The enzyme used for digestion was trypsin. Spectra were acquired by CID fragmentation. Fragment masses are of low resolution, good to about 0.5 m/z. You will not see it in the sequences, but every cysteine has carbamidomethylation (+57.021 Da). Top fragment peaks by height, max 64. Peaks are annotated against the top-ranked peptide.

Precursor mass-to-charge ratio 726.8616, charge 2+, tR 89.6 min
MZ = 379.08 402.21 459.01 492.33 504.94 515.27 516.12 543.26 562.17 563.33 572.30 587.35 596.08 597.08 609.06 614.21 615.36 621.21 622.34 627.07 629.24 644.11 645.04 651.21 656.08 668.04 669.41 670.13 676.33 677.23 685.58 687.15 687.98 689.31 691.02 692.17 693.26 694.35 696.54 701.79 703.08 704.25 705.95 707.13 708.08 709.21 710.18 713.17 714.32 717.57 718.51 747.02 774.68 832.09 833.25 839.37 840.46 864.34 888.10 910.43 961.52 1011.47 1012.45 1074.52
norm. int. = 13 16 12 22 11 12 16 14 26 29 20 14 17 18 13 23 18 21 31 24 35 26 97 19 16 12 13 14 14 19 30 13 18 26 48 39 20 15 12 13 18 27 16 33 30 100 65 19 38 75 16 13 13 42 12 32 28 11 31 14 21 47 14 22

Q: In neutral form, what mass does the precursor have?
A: Result 1451.709 Da; calc: (m/z − 1.00728) × 2.

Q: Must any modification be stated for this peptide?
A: Yes, it bears oxidation on M12.

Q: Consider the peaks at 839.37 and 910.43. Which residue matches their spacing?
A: The spacing comes out at 71.06. That corresponds to alanine (A), residue mass 71.04.

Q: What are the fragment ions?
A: 379.08 y3 | 492.33 y4 | 515.27 a6 | 543.26 b6 | 614.21 b7 | 621.21 y5 | 717.57 p-H2O++ | 839.37 y7 | 910.43 y8 | 1011.47 y9 | 1012.45 y9 M+1 | 1074.52 b11

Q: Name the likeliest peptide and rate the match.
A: GGDLVTAFAELM[+15.9949]GR
Estimated confidence: confident

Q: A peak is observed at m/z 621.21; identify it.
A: m/z 621.21 represents y5, namely the last 5 residues (ELMGR), charge 1+.

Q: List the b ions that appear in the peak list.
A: b6, b7 and b11.